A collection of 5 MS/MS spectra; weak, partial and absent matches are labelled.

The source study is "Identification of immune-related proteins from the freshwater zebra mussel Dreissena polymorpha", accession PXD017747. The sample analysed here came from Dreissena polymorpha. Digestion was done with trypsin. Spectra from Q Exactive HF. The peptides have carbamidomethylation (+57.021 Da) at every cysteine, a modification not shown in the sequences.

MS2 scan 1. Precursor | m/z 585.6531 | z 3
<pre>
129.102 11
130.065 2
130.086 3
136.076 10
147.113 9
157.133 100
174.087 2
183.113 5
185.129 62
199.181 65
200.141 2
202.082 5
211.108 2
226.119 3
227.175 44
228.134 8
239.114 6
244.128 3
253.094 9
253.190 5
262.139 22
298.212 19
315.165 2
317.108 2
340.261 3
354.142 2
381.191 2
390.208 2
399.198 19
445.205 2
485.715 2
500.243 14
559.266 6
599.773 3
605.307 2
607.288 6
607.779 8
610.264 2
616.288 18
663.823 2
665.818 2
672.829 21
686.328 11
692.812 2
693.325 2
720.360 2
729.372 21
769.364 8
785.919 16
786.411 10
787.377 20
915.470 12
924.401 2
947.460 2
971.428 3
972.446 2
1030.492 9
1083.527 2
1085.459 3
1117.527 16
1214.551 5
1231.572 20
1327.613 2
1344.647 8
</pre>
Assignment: ALLLLNSDKTWTHDK (likely)
Measured neutral mass: 1753.937 Da
Interpreted peaks: 129.102 y1-18, 130.086 y1-17, 147.113 y1, 157.133 a2, 174.087 internal NS-28, 185.129 b2, 199.181 internal LL-28, 200.141 internal LN-28, 202.082 internal NS, 227.175 internal LL, 228.134 internal LN, 239.114 internal TH, 244.128 y2-18, 253.094 internal HD, 262.139 y2, 298.212 b3, 315.165 internal LNS, 317.108 internal NSD, 340.261 internal LLL, 354.142 internal THD, 381.191 y3-18, 399.198 y3, 445.205 internal NSDK, 500.243 y4, 559.266 y9^2+, 607.288 y10-18^2+, 607.779 y10-17^2+, 616.288 y10^2+, 663.823 y11-18^2+, 672.829 y11^2+, 686.328 y5, 720.360 y12-18^2+, 729.372 y12^2+, 769.364 y6-18, 785.919 y13^2+, 787.377 y6, 915.470 y7, 1030.492 y8, 1117.527 y9, 1214.551 y10-17, 1231.572 y10, 1327.613 y11-17, 1344.647 y11

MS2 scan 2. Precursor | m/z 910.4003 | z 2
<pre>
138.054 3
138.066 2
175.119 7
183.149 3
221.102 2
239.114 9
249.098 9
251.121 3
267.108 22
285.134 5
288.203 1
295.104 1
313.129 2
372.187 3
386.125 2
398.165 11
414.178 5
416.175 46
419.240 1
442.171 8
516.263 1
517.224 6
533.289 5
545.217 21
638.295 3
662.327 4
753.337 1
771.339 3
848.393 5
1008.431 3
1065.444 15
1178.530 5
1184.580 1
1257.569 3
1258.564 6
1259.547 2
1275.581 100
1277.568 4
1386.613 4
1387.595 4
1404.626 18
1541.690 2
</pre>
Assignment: MFHEPIGCGEQ[Deamidated]NMLR (likely) or MFHEPIGCGEQ[Deamidated]NMIR (long shot)
I/L variants: identical fragment masses.
Measured neutral mass: 1818.786 Da
Interpreted peaks (top candidate): 175.119 y1, 239.114 internal HE-28, 249.098 internal HE-18, 251.121 a2, 267.108 internal HE, 285.134 internal FH, 288.203 y2, 398.165 b3-18, 414.178 internal FHE, 416.175 b3, 419.240 y3, 516.263 y4-17, 517.224 a4, 533.289 y4, 545.217 b4, 638.295 y11^2+, 662.327 y5, 771.339 y13^2+, 848.393 y7, 1008.431 y8, 1065.444 y9, 1178.530 y10, 1257.569 y11-18, 1258.564 y11-17, 1275.581 y11, 1386.613 y12-18, 1387.595 y12-17, 1404.626 y12, 1541.690 y13

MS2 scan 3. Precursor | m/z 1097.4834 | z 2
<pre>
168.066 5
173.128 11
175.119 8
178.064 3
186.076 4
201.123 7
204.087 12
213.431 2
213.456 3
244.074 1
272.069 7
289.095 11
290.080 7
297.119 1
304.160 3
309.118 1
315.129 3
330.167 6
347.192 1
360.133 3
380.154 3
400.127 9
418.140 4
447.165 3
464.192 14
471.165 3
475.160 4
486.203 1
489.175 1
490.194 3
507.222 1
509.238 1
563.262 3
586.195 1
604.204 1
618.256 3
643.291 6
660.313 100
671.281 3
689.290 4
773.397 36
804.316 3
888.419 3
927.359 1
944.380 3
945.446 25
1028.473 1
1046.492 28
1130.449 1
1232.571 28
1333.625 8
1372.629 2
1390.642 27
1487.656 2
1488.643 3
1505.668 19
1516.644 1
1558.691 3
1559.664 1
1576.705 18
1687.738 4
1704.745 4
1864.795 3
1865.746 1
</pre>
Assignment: SIECQADGTWTGDLPVCER (likely)
Measured neutral mass: 2192.952 Da
Interpreted peaks: 173.128 a2, 175.119 y1, 201.123 b2, 272.069 internal EC-18, 289.095 internal CQ, 290.080 internal EC, 304.160 y2, 315.129 internal QAD, 330.167 b3, 360.133 internal CQA, 400.127 internal ECQ-18, 418.140 internal ECQ, 447.165 y3-17, 464.192 y3, 475.160 internal CQAD, 486.203 internal PVCE, 489.175 internal ECQA, 490.194 b4, 563.262 y4, 618.256 b5, 643.291 y5-17, 660.313 y5, 671.281 b6-18, 689.290 b6, 773.397 y6, 804.316 b7, 888.419 y7, 944.380 b9-18, 945.446 y8, 1028.473 y9-18, 1046.492 y9, 1130.449 b10-18, 1232.571 y10, 1333.625 y11, 1372.629 y12-18, 1390.642 y12, 1487.656 y13-18, 1488.643 y13-17, 1505.668 y13, 1516.644 b14-18, 1558.691 y14-18, 1576.705 y14, 1687.738 y15-17, 1864.795 y16

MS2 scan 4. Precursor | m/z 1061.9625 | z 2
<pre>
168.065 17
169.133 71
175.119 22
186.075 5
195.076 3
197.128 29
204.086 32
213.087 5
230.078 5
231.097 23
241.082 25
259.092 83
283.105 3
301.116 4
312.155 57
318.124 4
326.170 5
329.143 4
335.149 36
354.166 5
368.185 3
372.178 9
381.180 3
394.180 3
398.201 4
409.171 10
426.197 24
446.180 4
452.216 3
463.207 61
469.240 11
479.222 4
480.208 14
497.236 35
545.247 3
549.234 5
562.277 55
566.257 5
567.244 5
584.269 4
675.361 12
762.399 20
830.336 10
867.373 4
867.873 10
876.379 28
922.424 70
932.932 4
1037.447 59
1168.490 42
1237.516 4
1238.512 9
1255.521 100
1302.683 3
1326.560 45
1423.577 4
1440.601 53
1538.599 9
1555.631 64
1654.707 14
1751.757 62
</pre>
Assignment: EEIPVDNASMDCSIVQCR (likely)
Measured neutral mass: 2121.910 Da
Interpreted peaks: 169.133 internal PV-28, 175.119 y1, 197.128 internal PV, 230.078 internal DN, 231.097 a2, 241.082 b2-18, 259.092 b2, 301.116 internal DNA, 312.155 internal PVD, 318.124 y2-17, 329.143 internal VDN, 335.149 y2, 354.166 b3-18, 372.178 b3, 426.197 internal PVDN, 446.180 y3-17, 463.207 y3, 497.236 internal PVDNA, 545.247 y4-17, 562.277 y4, 584.269 internal PVDNAS, 675.361 y5, 762.399 y6, 867.373 y15-18^2+, 867.873 y15-17^2+, 876.379 y15^2+, 922.424 y7, 932.932 y16^2+, 1037.447 y8, 1168.490 y9, 1237.516 y10-18, 1255.521 y10, 1326.560 y11, 1423.577 y12-17, 1440.601 y12, 1538.599 y13-17, 1555.631 y13, 1654.707 y14, 1751.757 y15

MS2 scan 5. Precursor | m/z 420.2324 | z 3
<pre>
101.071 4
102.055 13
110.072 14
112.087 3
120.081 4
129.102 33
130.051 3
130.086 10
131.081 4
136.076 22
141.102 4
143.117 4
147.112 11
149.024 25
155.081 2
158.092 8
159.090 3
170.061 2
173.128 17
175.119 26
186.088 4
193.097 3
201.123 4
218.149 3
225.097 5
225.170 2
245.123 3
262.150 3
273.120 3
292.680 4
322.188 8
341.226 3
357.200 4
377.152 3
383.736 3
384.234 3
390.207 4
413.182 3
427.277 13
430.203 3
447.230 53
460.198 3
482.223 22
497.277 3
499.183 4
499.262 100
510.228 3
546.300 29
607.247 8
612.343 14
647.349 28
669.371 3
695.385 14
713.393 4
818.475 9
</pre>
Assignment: RINDITVGQSR (likely)
Measured neutral mass: 1257.675 Da
Interpreted peaks: 101.071 imm Q, 112.087 imm R-17, 158.092 y1-17, 173.128 internal TV-28, 175.119 y1, 186.088 internal GQ, 201.123 internal TV, 245.123 y2-17, 262.150 y2, 273.120 internal GQS, 357.200 b6^2+, 384.234 b3, 390.207 y3, 430.203 y4-17, 447.230 y4, 499.262 b4, 546.300 y5, 612.343 b5, 647.349 y6, 695.385 b6-18, 713.393 b6